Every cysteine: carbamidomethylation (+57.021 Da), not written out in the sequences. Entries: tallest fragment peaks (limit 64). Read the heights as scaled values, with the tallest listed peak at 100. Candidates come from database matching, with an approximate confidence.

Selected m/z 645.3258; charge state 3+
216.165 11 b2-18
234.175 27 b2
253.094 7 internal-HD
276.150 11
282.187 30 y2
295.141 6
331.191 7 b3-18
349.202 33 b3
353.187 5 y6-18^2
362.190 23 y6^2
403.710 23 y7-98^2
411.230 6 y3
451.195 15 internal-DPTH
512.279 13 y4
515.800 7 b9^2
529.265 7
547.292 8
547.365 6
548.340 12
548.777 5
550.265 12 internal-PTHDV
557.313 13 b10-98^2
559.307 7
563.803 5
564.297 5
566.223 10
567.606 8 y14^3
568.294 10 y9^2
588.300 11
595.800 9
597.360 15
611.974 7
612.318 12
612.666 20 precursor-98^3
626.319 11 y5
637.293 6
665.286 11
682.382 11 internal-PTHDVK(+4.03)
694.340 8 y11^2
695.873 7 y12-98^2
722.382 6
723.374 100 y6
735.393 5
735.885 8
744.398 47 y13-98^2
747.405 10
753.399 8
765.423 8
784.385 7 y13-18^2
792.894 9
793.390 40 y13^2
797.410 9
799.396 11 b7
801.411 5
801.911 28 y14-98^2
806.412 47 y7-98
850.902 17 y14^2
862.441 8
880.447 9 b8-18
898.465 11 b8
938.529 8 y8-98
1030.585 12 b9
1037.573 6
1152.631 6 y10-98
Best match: TK(+4.03)DPTHDVK(+4.03)T(+79.97)PNTETR(+6.02)
Reliability: 0.99
Calculated monoisotopic mass: 1932.9489 Da; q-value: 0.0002; Protein: Cytoskeleton-associated protein 2 (CKAP2, Q8WWK9); Location: 570-585; Residues whose order the peaks leave open: T1-K2, P4-T5, H6-D7, T15-R16

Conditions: The sample derives from Homo sapiens. Sample conditions: strain: Jurkat (CD22BBz CAR clone) co-incubated with NALM6; material: cells; time: 15 min co-incubation; extract: phosphopeptides (TiO2 and Fe-NTA enrichment); fraction: high pH fraction 11. Enzyme: trypsin. MS instrument: Q Exactive HF-X | fragmentation: HCD.